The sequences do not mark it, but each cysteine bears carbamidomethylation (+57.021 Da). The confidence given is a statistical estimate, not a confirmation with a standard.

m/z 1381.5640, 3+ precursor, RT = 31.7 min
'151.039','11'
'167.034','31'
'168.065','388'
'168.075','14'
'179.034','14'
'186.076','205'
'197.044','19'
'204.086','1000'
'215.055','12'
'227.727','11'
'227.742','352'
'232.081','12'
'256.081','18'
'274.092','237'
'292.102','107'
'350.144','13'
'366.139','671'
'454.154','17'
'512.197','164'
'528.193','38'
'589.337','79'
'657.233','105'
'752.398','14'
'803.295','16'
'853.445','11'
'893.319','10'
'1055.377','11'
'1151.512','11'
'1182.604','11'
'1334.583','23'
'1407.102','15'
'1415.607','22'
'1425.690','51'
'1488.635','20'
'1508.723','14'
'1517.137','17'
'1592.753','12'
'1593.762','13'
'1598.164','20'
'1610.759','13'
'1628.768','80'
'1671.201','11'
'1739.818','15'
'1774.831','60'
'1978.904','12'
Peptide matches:
#1 N(+2715.96)ESLETYPLTMK selected as M+1 (90%)
Formula: C166H269N21O97S
Monoisotopic mass: 4140.6483 Da
Matched intensity: 80%
Bonds covered: 4 of 11
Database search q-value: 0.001
Precursor neutral mass: 4141.670 Da (M+1 peak)
Residues the ladder does not order: N1-E2, S3-E5, P8-K12
Marked peaks:
'151.039','11' [?]
'167.034','31' [?]
'168.065','388' [ox HexNAc-2H2O]
'168.075','14' [?]
'179.034','14' [?]
'186.076','205' [ox HexNAc-H2O]
'197.044','19' [?]
'204.086','1000' [ox HexNAc]
'215.055','12' [?]
'227.727','11' [?]
'227.742','352' [?]
'232.081','12' [?]
'256.081','18' [?]
'274.092','237' [ox NeuAc-H2O]
'292.102','107' [ox NeuAc]
'350.144','13' [?]
'366.139','671' [ox HexHexNAc]
'454.154','17' [?]
'512.197','164' [ox HexHexNAcFuc]
'528.193','38' [ox Hex2HexNAc]
'589.337','79' [y5]
'657.233','105' [ox HexHexNAcNeuAc]
'752.398','14' [y6]
'803.295','16' [?]
'853.445','11' [y7]
'893.319','10' [?]
'1055.377','11' [?]
'1151.512','11' [?]
'1182.604','11' [y10]
'1334.583','23' [?]
'1407.102','15' [?]
'1415.607','22' [?]
'1425.690','51' [Y0]
'1488.635','20' [?]
'1508.723','14' [?]
'1517.137','17' [?]
'1592.753','12' [?]
'1593.762','13' [?]
'1598.164','20' [?]
'1610.759','13' [?]
'1628.768','80' [Y1]
'1671.201','11' [?]
'1739.818','15' [?]
'1774.831','60' [Y1+Fuc]
'1978.904','12' [?]

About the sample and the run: The protease here was trypsin. How were the ions fragmented? By HCD.